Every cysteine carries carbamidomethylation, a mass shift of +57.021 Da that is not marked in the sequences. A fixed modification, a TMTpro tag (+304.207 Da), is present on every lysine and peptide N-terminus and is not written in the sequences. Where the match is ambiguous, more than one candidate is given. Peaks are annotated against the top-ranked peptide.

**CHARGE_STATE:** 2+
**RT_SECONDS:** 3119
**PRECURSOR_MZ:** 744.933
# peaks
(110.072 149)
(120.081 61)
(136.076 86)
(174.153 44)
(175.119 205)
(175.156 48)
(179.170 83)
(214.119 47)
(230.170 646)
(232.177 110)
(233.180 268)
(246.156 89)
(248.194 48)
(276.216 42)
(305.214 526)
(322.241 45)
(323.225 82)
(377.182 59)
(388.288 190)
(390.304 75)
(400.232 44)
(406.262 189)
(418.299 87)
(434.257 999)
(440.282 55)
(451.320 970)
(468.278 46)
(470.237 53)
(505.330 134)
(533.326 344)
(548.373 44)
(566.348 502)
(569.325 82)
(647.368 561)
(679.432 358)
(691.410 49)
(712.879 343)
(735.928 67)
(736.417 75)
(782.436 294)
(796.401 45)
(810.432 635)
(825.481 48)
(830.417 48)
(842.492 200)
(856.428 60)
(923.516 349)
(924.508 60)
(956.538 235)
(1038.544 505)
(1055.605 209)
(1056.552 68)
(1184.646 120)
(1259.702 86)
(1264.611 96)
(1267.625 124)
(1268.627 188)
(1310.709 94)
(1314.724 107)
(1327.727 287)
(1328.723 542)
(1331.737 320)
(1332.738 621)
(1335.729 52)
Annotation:
- Y immonium, 136.076
- int VN, 214.119
- tag ion, 305.214
- int VNY, 377.182
- a1, 406.262
- b1, 434.257
- y1, 451.320
- a2, 505.330
- b2, 533.326
- y2, 566.348
- b3, 647.368
- y3, 679.432
- precursor-H2O²⁺, 735.928
- precursor-NH3²⁺, 736.417
- a4, 782.436
- b4, 810.432
- y4, 842.492
- b5, 923.516
- y5, 956.538
- b6, 1038.544
- y6, 1055.605
Call: EVNYIDK, 99%
Mods: only the fixed ones | Calculated monoisotopic mass: 1487.8481 Da | Matched intensity: 55% | Backbone bonds with an ion: 6 of 6 | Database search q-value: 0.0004 | Precursor neutral mass: 1487.851 Da

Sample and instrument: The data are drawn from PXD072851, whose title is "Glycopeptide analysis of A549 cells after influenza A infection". Sample details: organism: Homo sapiens; influenza A virus; strain: A549; material: cells; fraction: F13. Enzymatic digestion was performed using trypsin. Fragmentation used: HCD.